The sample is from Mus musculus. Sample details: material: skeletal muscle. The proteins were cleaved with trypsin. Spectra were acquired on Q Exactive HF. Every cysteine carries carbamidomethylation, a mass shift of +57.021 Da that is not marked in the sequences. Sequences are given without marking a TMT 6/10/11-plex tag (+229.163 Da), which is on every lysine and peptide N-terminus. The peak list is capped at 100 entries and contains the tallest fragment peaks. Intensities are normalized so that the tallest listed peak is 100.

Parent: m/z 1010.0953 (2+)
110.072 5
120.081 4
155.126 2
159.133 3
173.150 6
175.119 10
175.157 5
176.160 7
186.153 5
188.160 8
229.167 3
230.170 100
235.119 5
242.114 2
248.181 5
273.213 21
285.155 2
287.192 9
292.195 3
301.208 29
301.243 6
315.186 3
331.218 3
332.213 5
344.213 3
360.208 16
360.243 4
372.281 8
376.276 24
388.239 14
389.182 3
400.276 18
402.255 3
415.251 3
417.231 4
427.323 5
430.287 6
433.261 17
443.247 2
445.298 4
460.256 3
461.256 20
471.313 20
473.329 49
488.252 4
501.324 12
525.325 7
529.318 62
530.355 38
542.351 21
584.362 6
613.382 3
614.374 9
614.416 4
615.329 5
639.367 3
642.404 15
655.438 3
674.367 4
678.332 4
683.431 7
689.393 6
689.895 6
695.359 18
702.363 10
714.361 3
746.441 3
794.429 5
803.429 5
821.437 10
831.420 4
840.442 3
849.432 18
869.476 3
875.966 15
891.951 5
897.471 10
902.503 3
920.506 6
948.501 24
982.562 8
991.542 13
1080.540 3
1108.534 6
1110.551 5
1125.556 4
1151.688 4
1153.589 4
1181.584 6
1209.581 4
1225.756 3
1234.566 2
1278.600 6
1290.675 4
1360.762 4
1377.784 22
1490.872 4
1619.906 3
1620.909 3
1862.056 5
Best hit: AVEIPEKVPHSQAR, probability 99%
Modified residues: only the fixed ones
Chemical formula: C84[13C]8H153N23[15N]2O25
Monoisotopic mass: 2018.1679 Da
Precursor mass error: +4.1 ppm
Matched intensity: 39%
Cleavages seen: 8 of 13
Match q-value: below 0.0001
Protein match: sn-1-specific diacylglycerol lipase ABHD11 (Abhd11, Q8K4F5)
Precursor neutral mass: 2018.176 Da
Residues the ladder does not order: P5-E6, P9-A13
Peak identities:
immonium H 110.07
y1 175.12
tag ion 230.17
a1 273.21
b1 301.21
a2 372.28
b2 400.28
a3 501.32
b3 529.32
int(PEK) 584.36
b7(2+) 613.38
b4 642.40
y6-NH3 678.33
int(PEKV) 683.43
y10(2+) 689.39
y10(2+) isotope 689.90
y6 695.36
y7 794.43
y8 1151.69
b7 1225.76
y10-NH3 1360.76
y10 1377.78
y11 1490.87
y12 1619.91
y12 isotope 1620.91